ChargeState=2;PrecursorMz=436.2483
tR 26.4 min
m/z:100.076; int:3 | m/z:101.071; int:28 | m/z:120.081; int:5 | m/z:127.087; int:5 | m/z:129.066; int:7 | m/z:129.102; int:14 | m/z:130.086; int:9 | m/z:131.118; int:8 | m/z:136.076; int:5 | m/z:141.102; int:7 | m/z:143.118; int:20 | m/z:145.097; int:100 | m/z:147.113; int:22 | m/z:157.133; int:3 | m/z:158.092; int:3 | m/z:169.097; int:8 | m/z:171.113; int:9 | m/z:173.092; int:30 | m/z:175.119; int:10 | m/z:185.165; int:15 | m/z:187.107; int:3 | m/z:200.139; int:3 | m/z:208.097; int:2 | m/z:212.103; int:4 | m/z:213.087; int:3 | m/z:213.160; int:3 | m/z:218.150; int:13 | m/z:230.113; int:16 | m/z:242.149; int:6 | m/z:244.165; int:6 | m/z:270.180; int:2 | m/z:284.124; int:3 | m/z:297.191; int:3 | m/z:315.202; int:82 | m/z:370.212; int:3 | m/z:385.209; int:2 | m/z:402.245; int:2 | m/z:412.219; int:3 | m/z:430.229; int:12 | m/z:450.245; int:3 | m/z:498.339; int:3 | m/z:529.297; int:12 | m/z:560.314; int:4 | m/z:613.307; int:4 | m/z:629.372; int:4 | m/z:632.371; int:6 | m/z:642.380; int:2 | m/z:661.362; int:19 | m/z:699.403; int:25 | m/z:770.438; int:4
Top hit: TAGIVDPAK (0.99)
Monoisotopic mass: 870.4811 Da
Mass error: +1.1 ppm
Intensity explained: 83%
Backbone bonds with an ion: 8 of 8
Stretches of unproven order: none
Ions assigned: 101.07 -> int(AG-CO) | 129.07 -> int(AG) | 129.10 -> y1-H2O | 130.09 -> y1-NH3 | 141.10 -> int(PA-CO) | 143.12 -> int(GI-CO) | 145.10 -> a2 | 147.11 -> y1 | 169.10 -> int(PA) | 171.11 -> int(GI) | 173.09 -> b2 | 185.17 -> int(IV-CO) | 200.14 -> y2-H2O | 212.10 -> b3-H2O | 213.09 -> int(DP) | 213.16 -> int(IV) | 218.15 -> y2 | 230.11 -> b3 | 242.15 -> int(AGI) | 270.18 -> int(GIV) | 284.12 -> int(DPA) | 297.19 -> y3-H2O | 315.20 -> y3 | 385.21 -> int(GIVD) | 412.22 -> y4-H2O | 430.23 -> y4 | 529.30 -> y5 | 642.38 -> y6 | 699.40 -> y7 | 770.44 -> y8

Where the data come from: Sample: Synechococcus elongatus PCC 7942 = FACHB-805. Sample conditions: strain: PCC 7942; material: isolated thylakoid membranes; genotype: wild type; medium: BG11; treatment: growth light (40 µmol photons m-2 s-1); time: 14 days. The proteins underwent trypsin digestion. MS instrument: Q Exactive.